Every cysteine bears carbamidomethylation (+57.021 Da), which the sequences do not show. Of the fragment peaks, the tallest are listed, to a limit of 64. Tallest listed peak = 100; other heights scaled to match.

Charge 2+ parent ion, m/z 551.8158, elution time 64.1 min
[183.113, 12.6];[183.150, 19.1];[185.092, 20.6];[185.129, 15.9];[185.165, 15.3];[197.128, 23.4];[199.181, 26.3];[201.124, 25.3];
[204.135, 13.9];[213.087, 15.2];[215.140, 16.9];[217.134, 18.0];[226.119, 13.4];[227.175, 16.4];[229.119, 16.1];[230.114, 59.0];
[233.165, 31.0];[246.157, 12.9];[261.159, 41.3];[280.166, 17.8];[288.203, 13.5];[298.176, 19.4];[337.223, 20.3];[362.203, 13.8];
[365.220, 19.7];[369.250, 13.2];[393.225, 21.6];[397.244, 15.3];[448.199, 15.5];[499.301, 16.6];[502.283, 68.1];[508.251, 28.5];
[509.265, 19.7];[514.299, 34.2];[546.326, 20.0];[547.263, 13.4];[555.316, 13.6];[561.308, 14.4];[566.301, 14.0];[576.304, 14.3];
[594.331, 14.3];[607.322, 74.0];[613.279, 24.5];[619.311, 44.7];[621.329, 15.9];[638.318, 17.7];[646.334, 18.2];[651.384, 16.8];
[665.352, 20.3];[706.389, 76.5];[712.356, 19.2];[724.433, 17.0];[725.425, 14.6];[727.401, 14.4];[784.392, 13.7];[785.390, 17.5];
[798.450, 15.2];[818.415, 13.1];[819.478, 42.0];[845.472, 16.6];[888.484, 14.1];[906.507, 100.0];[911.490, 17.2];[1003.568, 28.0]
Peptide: VPSLVGS[Formyl]FIR
Confidence: 85%
Formula: C51H83N13O14; Matched intensity: 33%; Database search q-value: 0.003; Source protein: Glutathione S-transferase omega-1 (GSTO1, P78417); Residues: 123-132
Fragment assignments:
197.128	b2
280.166	internal PSL-H2O
288.203	y2
298.176	internal PSL
369.250	a4
397.244	b4
502.283	y9 2+
607.322	y5
706.389	y6
819.478	y7
906.507	y8
1003.568	y9

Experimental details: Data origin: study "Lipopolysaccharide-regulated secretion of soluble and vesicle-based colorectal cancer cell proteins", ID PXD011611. The sample comes from Homo sapiens. Recorded for this sample: health: colorectal cancer. The digest was prepared with trypsin. MS2 spectra: HCD, acquired on Q Exactive.